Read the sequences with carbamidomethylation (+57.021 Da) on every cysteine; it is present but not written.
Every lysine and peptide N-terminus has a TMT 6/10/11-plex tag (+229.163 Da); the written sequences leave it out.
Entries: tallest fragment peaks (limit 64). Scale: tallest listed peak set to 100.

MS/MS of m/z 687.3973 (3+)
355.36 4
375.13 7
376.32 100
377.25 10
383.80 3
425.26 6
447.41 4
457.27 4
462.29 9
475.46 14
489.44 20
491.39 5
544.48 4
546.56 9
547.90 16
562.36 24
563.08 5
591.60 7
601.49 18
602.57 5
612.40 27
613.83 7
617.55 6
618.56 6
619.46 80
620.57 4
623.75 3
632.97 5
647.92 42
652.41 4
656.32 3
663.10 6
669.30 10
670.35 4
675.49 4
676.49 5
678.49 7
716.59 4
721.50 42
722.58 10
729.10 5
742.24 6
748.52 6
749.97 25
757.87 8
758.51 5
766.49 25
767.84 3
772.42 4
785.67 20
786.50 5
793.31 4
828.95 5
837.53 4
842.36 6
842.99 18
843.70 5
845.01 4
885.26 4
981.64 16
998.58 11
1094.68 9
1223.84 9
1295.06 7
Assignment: LLQSNPVLEAFGN(deam)AK [good]
Monoisotopic mass: 2059.1719 Da
Precursor mass error: -0.9 ppm
Matched intensity: 67%
Cleavages seen: 9 of 14
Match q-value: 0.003
Neutral mass: 2059.170 Da
Order not shown by the fragments: L1-N5, P6-V7
Fragment matches: 376.32 -> y1, 447.41 -> y2, 562.36 -> y3, 619.46 -> y4, 766.49 -> y5, 383.80 -> y5^2+, 837.53 -> y6, 785.67 -> b5, 981.64 -> b7, 491.39 -> b7^2+, 1094.68 -> b8, 547.90 -> b8^2+, 1223.84 -> b9, 612.40 -> b9^2+, 647.92 -> b10^2+, 721.50 -> b11^2+, 749.97 -> b12^2+, 842.99 -> b14^2+, 601.49 -> y4-H2O, 748.52 -> y5-H2O, 377.25 -> y1 isotope, 602.57 -> y4-H2O isotope, 620.57 -> y4 isotope, 786.50 -> b5 isotope

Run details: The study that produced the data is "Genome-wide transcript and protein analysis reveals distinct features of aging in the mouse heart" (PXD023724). The biological material was derived from Mus musculus. Cross-sectional aging study of hearts from genetically diverse Diversity Outbred mice at 6, 12 and 18 months of age, combining transcriptome and TMT proteome data to find age-related changes and genetic loci modulating them. Ten mice of mixed age and sex were labelled per TMT 10-plex batch, and each batch was fractionated. Experimental condition: strain: Diversity Outbred; material: heart; mixed in run: 10 mice of ages 6, 12 and 18 months, both sexes. The proteins had been digested by trypsin. Spectra from Orbitrap Fusion, fragmentation method CID. Expect fragment mass errors of up to 0.5 m/z.